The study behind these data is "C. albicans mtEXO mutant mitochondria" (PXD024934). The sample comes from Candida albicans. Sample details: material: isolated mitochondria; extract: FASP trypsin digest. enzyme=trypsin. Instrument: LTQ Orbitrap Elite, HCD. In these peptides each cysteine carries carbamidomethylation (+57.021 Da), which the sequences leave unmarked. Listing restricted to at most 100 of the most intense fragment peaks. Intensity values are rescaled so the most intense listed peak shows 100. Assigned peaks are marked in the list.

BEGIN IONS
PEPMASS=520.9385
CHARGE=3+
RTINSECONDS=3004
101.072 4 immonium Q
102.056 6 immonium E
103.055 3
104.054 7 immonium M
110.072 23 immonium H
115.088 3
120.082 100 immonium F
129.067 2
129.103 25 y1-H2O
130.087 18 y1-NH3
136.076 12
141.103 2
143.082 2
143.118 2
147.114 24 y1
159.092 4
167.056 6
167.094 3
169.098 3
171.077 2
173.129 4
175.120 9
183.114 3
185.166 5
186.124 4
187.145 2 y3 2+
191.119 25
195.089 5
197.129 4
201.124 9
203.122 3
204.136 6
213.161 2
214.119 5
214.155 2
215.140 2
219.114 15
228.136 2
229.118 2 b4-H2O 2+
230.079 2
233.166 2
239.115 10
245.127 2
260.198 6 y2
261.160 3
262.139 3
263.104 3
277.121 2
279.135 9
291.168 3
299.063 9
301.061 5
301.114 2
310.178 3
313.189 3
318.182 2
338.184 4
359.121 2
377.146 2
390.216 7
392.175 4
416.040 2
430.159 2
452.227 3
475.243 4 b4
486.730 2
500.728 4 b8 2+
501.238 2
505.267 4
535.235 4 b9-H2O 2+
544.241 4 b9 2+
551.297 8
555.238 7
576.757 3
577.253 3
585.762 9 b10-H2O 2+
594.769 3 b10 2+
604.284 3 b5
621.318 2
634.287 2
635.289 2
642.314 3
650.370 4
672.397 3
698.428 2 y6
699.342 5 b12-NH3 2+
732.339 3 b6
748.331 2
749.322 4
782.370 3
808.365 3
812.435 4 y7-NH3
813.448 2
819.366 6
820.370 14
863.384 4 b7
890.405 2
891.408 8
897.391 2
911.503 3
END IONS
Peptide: RGFNEQMHSTLLK
ID confidence: 0.99
Chemical formula: C67H109N21O20S
Calculated monoisotopic mass: 1559.7878 Da
Error: +3.7 ppm
Matched intensity: 44%
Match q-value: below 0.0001
Taxon: Candida albicans
Observed mass: 1559.794 Da
Residues whose order the peaks leave open: R1-N4